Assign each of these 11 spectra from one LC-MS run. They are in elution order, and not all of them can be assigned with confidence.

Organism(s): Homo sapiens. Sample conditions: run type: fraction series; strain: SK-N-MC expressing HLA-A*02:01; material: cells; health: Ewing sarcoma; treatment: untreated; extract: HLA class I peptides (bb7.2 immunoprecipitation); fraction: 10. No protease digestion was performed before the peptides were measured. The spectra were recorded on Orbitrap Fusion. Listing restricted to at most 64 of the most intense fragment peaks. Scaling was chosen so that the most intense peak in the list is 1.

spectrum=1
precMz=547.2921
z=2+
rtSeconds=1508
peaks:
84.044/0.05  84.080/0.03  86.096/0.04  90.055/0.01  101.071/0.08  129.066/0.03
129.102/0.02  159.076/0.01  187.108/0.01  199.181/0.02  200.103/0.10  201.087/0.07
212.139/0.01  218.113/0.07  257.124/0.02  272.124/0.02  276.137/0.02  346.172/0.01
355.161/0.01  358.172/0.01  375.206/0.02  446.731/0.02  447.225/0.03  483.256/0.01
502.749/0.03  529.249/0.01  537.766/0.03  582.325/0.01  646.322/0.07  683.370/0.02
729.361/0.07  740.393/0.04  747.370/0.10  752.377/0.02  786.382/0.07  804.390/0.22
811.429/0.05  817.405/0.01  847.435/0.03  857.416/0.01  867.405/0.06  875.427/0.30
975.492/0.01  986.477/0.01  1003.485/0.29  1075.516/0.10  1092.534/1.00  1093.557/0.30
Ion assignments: y8 at 867.41, imm(L/I) at 86.10, y7 at 752.38, a2 at 199.18, y1 at 90.06, y2 at 187.11
Peptide candidates:
* LLDNTRHGPA, probability 0.70
* KRYNVSQQA, probability 0.15
More than one sequence is compatible with the scan.
Likely interfering peptide: KM(+15.99)VGDVTGAQA/2 at m/z 546.77, with y2 at 218.11, b2 at 276.14, y4 at 346.17, b3 at 375.21, b6 at 646.32, b7 at 747.37, b8 at 804.39, y9 at 817.41, b9 at 875.43, b10 at 1003.49

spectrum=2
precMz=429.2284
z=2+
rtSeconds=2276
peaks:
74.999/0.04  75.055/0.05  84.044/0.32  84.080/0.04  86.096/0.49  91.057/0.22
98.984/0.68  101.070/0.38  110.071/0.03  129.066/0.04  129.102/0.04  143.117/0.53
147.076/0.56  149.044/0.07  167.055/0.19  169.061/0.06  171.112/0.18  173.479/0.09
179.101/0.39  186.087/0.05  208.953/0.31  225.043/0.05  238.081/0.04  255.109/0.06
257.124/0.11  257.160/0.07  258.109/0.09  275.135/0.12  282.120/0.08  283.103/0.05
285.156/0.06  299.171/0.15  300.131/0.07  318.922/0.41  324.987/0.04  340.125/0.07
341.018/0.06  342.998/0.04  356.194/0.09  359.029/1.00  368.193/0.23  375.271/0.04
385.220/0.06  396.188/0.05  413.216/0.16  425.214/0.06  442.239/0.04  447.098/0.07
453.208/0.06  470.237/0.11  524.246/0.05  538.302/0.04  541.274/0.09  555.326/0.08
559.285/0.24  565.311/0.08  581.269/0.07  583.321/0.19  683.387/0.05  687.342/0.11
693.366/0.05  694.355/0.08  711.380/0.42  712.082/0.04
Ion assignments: y2 at 147.08, a2 at 143.12, imm(L/I) at 86.10, b8 at 711.38, imm(Q) at 101.07, imm(Q-NH3) at 84.04, y7 at 559.29, b7 at 583.32, b2 at 171.11, b5 at 413.22, b3 at 299.17, y3 at 275.14, y3-H2O at 257.12, y8 at 687.34, b6 at 470.24, b4 at 356.19, y3-NH3 at 258.11, b8-NH3 at 694.36, a7 at 555.33, b7-H2O at 565.31, int(QGGG) at 300.13, b6-NH3 at 453.21, a5 at 385.22, int(GGGI) at 285.16, a8 at 683.39, b8-H2O at 693.37, b5-NH3 at 396.19, y2-H2O at 129.07, a6 at 442.24
Peptide candidates:
* GIQGGGIQGA, probability 0.99
Molecular formula: C35H60N12O13
Mass error: +2.3 ppm
Explained intensity: 50%
From protein: Cleavage stimulation factor subunit 2 tau variant (CSTF2T, Q9H0L4)

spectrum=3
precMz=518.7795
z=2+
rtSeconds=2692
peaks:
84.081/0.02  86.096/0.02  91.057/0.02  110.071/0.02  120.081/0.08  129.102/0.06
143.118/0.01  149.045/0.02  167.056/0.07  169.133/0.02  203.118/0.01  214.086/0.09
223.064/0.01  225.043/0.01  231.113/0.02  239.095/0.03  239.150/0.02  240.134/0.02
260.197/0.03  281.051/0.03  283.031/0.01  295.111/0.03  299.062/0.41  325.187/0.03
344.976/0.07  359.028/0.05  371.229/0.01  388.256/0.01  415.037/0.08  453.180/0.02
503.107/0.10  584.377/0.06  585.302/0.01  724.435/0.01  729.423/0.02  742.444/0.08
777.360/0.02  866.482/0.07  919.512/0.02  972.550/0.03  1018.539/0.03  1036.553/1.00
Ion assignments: parent at 1036.55, y7 at 742.44, imm(F) at 120.08, y5 at 584.38, b2 at 295.11, y2 at 260.20, imm(L/I) at 86.10, b4 at 453.18, b7 at 777.36, b2-CH4SO at 231.11, imm(K-NH3) at 84.08, y3-NH3 at 371.23, y3 at 388.26, y7-H2O at 724.44, b6-CH4SO at 585.30
Peptide candidates:
* FM(+15.99)GTPVQKL, probability 0.90
Molecular formula: C47H77N11O13S
Mass error: +2.1 ppm
Explained intensity: 51%
From protein: Proliferation marker protein Ki-67 (MKI67, P46013)

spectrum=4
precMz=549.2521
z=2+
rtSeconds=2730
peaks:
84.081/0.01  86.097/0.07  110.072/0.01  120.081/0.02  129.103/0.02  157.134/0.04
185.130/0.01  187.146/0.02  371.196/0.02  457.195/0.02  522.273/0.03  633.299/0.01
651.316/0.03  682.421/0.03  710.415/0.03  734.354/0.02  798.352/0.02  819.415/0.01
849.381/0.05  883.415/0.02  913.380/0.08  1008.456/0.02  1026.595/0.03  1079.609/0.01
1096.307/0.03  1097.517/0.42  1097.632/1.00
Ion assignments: y7 at 913.38, imm(L/I) at 86.10, y7-CH4SO at 849.38, a2 at 157.13, y5 at 651.32, y4 at 522.27, y6 at 798.35, b8 at 1008.46, y6-CH4SO at 734.35, y7 2+ at 457.20, imm(F) at 120.08, b2 at 185.13, y5-H2O at 633.30
Peptide candidates:
* ALDM(+15.99)EFERA, probability 0.99
Molecular formula: C46H72N12O17S
Mass error: +3.4 ppm
Explained intensity: 20%
From protein: Peroxisomal targeting signal 1 receptor (PEX5, P50542)

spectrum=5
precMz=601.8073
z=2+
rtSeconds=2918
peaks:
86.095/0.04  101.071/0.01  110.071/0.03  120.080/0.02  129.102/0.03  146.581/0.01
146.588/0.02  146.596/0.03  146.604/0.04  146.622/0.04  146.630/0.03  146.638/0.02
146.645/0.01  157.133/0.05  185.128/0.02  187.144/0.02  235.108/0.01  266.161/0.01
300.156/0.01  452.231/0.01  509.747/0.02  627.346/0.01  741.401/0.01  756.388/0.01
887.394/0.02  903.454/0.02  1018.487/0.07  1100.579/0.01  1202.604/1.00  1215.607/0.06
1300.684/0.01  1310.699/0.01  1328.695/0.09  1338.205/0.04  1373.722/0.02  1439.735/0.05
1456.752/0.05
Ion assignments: parent at 1202.60, y8 at 1018.49, a2 at 157.13, imm(L/I) at 86.10, imm(H) at 110.07, b2 at 185.13, y7 at 903.45, imm(F) at 120.08, y8 2+ at 509.75, y5 at 627.35, b3 at 300.16, y6 at 756.39, y7 2+ at 452.23
Peptide candidates:
* ALDFETEHKL, probability 0.90
Molecular formula: C54H83N13O18
Mass error: +1.8 ppm
Explained intensity: 67%
From protein: SUN domain-containing protein 1 (SUN1, O94901)

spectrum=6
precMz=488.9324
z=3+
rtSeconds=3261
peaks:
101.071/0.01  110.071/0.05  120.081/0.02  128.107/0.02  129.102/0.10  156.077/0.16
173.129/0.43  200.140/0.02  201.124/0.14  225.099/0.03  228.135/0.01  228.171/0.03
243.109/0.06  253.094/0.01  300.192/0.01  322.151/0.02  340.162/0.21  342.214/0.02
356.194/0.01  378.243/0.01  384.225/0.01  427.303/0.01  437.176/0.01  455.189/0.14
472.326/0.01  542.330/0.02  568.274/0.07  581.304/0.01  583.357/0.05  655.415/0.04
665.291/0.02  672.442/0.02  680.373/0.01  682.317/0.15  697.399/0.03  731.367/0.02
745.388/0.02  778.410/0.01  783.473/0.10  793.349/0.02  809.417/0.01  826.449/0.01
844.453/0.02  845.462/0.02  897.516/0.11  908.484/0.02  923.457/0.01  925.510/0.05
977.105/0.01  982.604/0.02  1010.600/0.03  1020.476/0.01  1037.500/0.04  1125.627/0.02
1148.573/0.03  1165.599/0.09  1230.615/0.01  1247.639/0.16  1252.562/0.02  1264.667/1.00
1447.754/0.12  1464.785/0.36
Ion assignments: y11 at 1264.67, a2 at 173.13, parent at 1464.79, y3 at 340.16, y1 at 156.08, y11-NH3 at 1247.64, y6 at 682.32, b2 at 201.12, y4 at 455.19, b8 at 897.52, b7 at 783.47, y10 at 1165.60, y5 at 568.27, y2 at 243.11, imm(H) at 110.07, y9 at 1037.50, b6 at 655.42, int(VK) at 228.17, y10-NH3 at 1148.57, b9 at 1010.60, y2-H2O at 225.10, y7-NH3 at 793.35, y3-H2O at 322.15, b10 at 1125.63, int(NL-CO) at 200.14, b5 at 542.33, a9 at 982.60, int(VKN) at 342.21, y6-NH3 at 665.29, int(NL) at 228.14, y9-NH3 at 1020.48, int(NLQ) at 356.19, b3 at 300.19, y12-H2O 2+ at 680.37, y4-H2O at 437.18, imm(Q) at 101.07, y8 at 923.46
Peptide candidates:
* SIVKNLQNLDPSH, probability 0.99
Molecular formula: C63H105N19O21
Mass error: +1.5 ppm
Explained intensity: 85%
From protein: Cholecystokinin (CCK, P06307)

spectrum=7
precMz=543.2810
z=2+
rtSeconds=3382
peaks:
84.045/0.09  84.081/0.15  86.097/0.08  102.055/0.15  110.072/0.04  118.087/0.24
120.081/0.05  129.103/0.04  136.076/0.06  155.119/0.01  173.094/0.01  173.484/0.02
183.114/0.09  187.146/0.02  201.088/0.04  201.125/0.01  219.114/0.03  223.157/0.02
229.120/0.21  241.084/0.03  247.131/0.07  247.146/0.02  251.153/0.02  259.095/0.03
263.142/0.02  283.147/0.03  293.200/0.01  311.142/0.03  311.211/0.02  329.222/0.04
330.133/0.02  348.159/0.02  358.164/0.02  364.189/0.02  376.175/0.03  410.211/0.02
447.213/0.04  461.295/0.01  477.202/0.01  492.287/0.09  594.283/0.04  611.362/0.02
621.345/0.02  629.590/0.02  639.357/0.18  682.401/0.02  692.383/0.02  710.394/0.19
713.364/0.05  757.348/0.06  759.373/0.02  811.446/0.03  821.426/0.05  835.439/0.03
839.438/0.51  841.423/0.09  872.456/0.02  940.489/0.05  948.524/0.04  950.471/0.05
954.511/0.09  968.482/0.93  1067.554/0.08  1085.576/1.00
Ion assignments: b8 at 968.48, b7 at 839.44, y1 at 118.09, y2-H2O at 229.12, b6 at 710.39, b5 at 639.36, imm(E) at 102.06, imm(K-NH3) at 84.08, b4 at 492.29, imm(E-H2O) at 84.05, int(TV-H2O) at 183.11, y2 at 247.13, y6 at 757.35, imm(Y) at 136.08, b7-H2O at 821.43, a8 at 940.49, imm(F) at 120.08, b8-H2O at 950.47, y4 at 447.21, b3 at 329.22, y5 at 594.28, int(AE) at 201.09, int(YF-CO) at 283.15, int(EE-H2O) at 241.08, a7 at 811.45, int(EE) at 259.10, int(YF) at 311.14, y3 at 376.18, int(FA) at 219.11, int(AEE) at 330.13, int(TVY) at 364.19, b6-H2O at 692.38, a5 at 611.36, b3-H2O at 311.21, a6 at 682.40, b5-H2O at 621.35, int(FAE) at 348.16, int(VYF) at 410.21, int(VY) at 263.14, y3-H2O at 358.16, int(AE-CO) at 173.09, int(FAEE) at 477.20, int(TV) at 201.13
Peptide candidates:
* KTVYFAEEV, probability 0.99
Molecular formula: C51H76N10O16
Mass error: +3.1 ppm
Explained intensity: 69%
From protein: Cysteine and glycine-rich protein 1 (CSRP1, P21291)

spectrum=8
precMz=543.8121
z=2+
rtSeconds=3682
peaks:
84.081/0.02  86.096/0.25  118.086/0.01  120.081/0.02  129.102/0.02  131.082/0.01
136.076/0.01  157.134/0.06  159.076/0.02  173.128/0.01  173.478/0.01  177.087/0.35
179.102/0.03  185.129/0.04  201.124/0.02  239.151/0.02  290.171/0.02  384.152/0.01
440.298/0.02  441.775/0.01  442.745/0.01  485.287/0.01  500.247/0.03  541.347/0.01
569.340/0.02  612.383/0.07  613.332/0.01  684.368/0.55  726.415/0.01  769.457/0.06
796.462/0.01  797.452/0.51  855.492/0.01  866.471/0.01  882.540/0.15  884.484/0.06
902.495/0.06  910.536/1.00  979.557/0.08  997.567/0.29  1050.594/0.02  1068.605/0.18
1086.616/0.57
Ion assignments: b8 at 910.54, parent at 1086.62, b6 at 684.37, b7 at 797.45, y2 at 177.09, b9 at 997.57, imm(L/I) at 86.10, a8 at 882.54, b9-H2O at 979.56, a2 at 157.13, y8 at 902.50, y8-H2O at 884.48, a7 at 769.46, b2 at 185.13, int(VRED) at 500.25, int(LS) at 201.12, b4 at 440.30, b5 at 569.34, y2-H2O at 159.08, y3 at 290.17, int(LS-CO) at 173.13, y8-H2O 2+ at 442.75, a5 at 541.35
Peptide candidates:
* AIVREDLLSA, probability 0.99
Molecular formula: C47H83N13O16
Mass error: +1.4 ppm
Explained intensity: 89%
From protein: Protein SCAF11 (SCAF11, Q99590)

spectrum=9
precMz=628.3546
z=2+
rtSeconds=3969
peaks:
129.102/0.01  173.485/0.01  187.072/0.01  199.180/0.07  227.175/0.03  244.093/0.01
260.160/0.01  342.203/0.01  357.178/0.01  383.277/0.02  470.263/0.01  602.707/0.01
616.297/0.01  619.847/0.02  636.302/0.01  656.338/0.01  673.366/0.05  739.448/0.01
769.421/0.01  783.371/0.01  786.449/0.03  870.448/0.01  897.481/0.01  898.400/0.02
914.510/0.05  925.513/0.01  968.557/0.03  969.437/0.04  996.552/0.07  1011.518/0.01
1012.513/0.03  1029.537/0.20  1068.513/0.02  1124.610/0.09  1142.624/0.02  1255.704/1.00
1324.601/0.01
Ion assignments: parent at 1255.70, y9 at 1029.54, b10 at 1124.61, b9 at 996.55, a2 at 199.18, y6 at 673.37, y8 at 914.51, a9 at 968.56, b2 at 227.18, y9-NH3 at 1012.51, y7 at 786.45, parent-NH3 2+ at 619.85, y10 at 1142.62, b8 at 925.51, y6-NH3 at 656.34, int(LDQ) at 357.18, b3 at 342.20, b6 at 739.45, b4 at 470.26, y8-NH3 at 897.48, y7-NH3 at 769.42, y9-H2O at 1011.52, y2 at 260.16
Peptide candidates:
* LLDQIREGAQL, probability 0.99
Molecular formula: C54H94N16O18
Mass error: +1.2 ppm
Explained intensity: 89%
From protein: Actin nucleation-promoting factor WASL (WASL, O00401)

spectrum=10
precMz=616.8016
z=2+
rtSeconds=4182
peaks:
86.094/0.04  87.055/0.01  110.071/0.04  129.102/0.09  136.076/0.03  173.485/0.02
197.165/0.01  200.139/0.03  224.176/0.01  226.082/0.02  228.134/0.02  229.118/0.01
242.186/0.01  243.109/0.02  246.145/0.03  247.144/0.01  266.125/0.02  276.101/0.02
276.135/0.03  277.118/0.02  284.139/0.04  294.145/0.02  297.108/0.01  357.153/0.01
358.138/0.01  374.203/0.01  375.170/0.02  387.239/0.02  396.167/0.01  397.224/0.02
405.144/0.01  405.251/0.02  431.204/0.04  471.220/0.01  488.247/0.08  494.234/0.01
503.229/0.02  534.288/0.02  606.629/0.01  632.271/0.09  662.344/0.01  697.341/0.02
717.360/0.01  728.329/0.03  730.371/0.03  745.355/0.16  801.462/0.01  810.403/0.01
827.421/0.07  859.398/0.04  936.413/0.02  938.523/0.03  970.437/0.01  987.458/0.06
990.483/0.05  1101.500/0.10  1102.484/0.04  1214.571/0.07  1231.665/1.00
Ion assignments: b6 at 745.36, b9 at 1101.50, b5 at 632.27, y4 at 488.25, b8 at 987.46, imm(L/I) at 86.09, b7 at 859.40, y2 at 246.15, a2 at 200.14, b6-NH3 at 728.33, y6 at 730.37, b3 at 375.17, b2 at 228.13, b4 at 503.23, int(M(+15.99)QE) at 405.14, y2-NH3 at 229.12, y4-NH3 at 471.22, y3 at 374.20, b8-NH3 at 970.44, a1 at 87.06, a6 at 717.36, int(NQN) at 357.15
Peptide candidates:
* NLM(+15.99)QEINQNL, probability 0.99
Molecular formula: C50H85N15O19S
Mass error: +1.6 ppm
Explained intensity: 30%
From protein: Monofunctional C1-tetrahydrofolate synthase, mitochondrial (MTHFD1L, Q6UB35)
Likely interfering peptide: KLYPWIHQF/2 at m/z 616.34, with b2 at 242.19, y2 at 294.15, b3 at 405.25, y3 at 431.20, b6 at 801.46, y6 at 827.42, b7 at 938.52, y7 at 990.48

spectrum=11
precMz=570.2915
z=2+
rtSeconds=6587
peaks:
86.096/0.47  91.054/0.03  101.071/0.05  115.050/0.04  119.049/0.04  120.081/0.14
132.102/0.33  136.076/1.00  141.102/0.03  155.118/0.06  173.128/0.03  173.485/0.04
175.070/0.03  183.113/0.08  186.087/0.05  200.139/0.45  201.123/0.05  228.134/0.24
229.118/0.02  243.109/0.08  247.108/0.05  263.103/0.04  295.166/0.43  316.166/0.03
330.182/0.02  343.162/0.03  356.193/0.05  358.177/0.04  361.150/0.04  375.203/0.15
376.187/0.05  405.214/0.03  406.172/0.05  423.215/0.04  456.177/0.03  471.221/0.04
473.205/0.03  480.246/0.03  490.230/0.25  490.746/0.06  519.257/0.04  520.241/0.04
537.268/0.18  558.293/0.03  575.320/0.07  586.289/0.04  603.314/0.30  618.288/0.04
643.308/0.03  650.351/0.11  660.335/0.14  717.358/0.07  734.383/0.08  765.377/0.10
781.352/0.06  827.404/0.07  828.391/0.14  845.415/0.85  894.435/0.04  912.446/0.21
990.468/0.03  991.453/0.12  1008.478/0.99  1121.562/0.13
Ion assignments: imm(Y) at 136.08, b9 at 1008.48, b8 at 845.42, imm(L/I) at 86.10, a2 at 200.14, y2 at 295.17, y1 at 132.10, b5 at 603.31, b4 at 490.23, b2 at 228.13, y8 at 912.45, y5 at 537.27, b3 at 375.20, b6 at 660.34, b8-NH3 at 828.39, imm(F) at 120.08, b9-NH3 at 991.45, y6 at 650.35, y7 at 765.38, int(GGQ) at 243.11, b7 at 717.36, a5 at 575.32, b8-H2O at 827.40, int(GGQY) at 406.17, imm(Q) at 101.07, int(LFD) at 376.19, int(DL-CO) at 201.12, int(GQ) at 186.09, int(LGGQ) at 356.19, y8-H2O at 894.44, b5-NH3 at 586.29, int(FD) at 263.10, int(GG) at 115.05, b3-NH3 at 358.18, y5-NH3 at 520.24, y4 at 480.25, b9-H2O at 990.47, b6-NH3 at 643.31, b4-NH3 at 473.21, int(DLGG) at 343.16, y3-H2O at 405.21, int(DL) at 229.12
Peptide candidates:
* NLFDLGGQYL, probability 0.99
Molecular formula: C53H78N12O16
Mass error: +2.3 ppm
Explained intensity: 88%
From protein: Poly(U)-binding-splicing factor PUF60 (PUF60, Q9UHX1)